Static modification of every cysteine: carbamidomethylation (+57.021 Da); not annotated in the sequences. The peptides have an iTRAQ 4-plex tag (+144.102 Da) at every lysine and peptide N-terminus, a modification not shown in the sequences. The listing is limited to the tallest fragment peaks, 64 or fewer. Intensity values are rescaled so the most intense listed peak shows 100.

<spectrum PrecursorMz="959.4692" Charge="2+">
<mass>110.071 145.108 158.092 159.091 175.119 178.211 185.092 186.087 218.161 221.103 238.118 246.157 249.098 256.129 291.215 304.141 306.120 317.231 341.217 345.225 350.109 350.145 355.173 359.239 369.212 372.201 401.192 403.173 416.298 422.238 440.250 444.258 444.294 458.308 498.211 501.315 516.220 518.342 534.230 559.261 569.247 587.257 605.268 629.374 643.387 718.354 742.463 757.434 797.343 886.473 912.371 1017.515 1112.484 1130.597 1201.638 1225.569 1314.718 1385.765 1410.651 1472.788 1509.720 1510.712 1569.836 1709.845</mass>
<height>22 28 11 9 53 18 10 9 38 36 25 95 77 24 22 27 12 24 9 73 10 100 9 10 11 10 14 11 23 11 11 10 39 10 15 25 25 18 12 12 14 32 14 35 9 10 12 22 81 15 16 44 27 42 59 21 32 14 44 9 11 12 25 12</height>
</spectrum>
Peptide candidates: {"TVVGQITVDM(+15.99)MYGGMR": "60%", "TVVGQITVDMM(+15.99)YGGMR": "30%"}
Same sequence; the site is what is uncertain.
Neutral mass: 1916.924 Da
Fragment assignments for the first candidate: whole tag = 145.108 | y1-NH3+ = 158.092 | y1+ = 175.119 | a1+ = 218.161 | b1+ = 246.157 | a2+ = 317.231 | b2+ = 345.225 | y4-NH3+ = 403.173 | a3+ = 416.298 | b3+ = 444.294 | b4+ = 501.315 | b5+ = 629.374 | b6+ = 742.463 | y7-CH4SO+ = 797.343 | y8-CH4SO+ = 912.371 | y10-CH4SO+ = 1112.484 | y11-CH4SO+ = 1225.569 | y13-CH4SO+ = 1410.651 | y14-CH4SO+ = 1509.720 | y14-CH4SO+ M+1 = 1510.712

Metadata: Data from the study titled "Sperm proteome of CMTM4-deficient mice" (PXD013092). Taxon: Mus musculus. Peptides were produced with trypsin as the protease. Spectra were acquired on Q Exactive.